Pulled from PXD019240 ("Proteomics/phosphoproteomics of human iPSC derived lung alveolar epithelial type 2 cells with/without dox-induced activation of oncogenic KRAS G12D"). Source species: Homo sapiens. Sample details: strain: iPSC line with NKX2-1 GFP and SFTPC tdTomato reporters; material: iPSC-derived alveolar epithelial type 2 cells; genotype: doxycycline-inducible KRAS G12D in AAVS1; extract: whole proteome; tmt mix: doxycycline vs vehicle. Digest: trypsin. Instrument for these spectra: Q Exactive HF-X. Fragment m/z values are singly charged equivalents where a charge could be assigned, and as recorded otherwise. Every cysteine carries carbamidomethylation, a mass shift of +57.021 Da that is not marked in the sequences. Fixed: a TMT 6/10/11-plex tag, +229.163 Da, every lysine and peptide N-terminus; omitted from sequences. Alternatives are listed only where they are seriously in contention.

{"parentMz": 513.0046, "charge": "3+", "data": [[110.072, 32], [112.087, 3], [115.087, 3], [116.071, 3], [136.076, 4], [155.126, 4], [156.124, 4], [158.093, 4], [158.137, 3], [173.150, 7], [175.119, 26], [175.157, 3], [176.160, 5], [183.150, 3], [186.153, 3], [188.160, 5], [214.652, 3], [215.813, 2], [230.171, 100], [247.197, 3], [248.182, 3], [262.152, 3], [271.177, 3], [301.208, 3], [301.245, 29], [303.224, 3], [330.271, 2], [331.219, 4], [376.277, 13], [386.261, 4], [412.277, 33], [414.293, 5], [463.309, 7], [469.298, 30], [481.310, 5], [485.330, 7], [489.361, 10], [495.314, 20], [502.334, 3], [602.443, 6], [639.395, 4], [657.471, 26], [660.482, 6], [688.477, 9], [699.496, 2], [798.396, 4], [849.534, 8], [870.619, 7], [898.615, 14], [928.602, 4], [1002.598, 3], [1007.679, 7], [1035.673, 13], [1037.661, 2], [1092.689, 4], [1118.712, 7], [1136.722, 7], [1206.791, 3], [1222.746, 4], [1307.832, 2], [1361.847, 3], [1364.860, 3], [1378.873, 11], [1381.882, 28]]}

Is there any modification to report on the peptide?
No reportable modification.

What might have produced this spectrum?
TKPIHTIIR (0.99)

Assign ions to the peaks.
175.119	y1 +R
502.334	y4 +TII
639.395	y5 +H
849.534	y7 +PI
1206.791	y8 +K
331.219	b1 +T
688.477	b2 +K
898.615	b4 +PI
1035.673	b5 +H
1136.722	b6 +T
158.093	y1-NH3
271.177	y2-NH3
1118.712	b6-H2O
303.224	a1
660.482	a2
870.619	a4
1007.679	a5
110.072	imm. H
112.087	imm. R-NH3
230.171	whole tag